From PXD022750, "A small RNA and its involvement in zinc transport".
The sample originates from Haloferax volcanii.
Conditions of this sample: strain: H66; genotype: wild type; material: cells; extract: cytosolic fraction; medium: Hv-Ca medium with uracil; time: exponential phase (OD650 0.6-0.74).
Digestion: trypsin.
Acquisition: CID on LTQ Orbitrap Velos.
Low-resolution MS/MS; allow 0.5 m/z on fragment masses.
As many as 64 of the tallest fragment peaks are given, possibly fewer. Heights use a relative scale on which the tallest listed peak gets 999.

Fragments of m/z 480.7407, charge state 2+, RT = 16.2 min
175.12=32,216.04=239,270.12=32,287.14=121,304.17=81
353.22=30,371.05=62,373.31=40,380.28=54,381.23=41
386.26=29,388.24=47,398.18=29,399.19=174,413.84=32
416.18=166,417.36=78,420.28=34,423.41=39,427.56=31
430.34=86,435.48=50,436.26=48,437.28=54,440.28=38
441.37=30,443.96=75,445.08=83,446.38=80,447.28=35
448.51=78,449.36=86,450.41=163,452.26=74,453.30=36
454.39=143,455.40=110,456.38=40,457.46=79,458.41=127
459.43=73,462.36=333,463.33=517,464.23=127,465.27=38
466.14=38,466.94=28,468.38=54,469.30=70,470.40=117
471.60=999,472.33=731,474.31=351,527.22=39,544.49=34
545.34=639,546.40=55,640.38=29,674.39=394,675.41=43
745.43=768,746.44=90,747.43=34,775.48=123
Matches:
- TNAEAGLER - 99%
Modified residues: none
Precursor error: -0.4 ppm
Bond coverage: 7 of 8
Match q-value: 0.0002
Protein: Cell division protein FtsZ 1 (ftsZ1, Q48327)
Residues: 183-191
Organism: Haloferax volcanii
Marked peaks: 175.12 = y1; 216.04 = b2; 270.12 = b3-NH3; 287.14 = b3; 304.17 = y2; 388.24 = a4; 398.18 = b4-H2O; 399.19 = b4-NH3; 416.18 = b4; 430.34 = y8++; 469.30 = b5-H2O; 471.60 = precursor-H2O++; 474.31 = y4; 545.34 = y5; 546.40 = y5 isotope; 640.38 = b7-NH3; 674.39 = y6; 675.41 = y6 isotope; 745.43 = y7; 746.44 = y7 isotope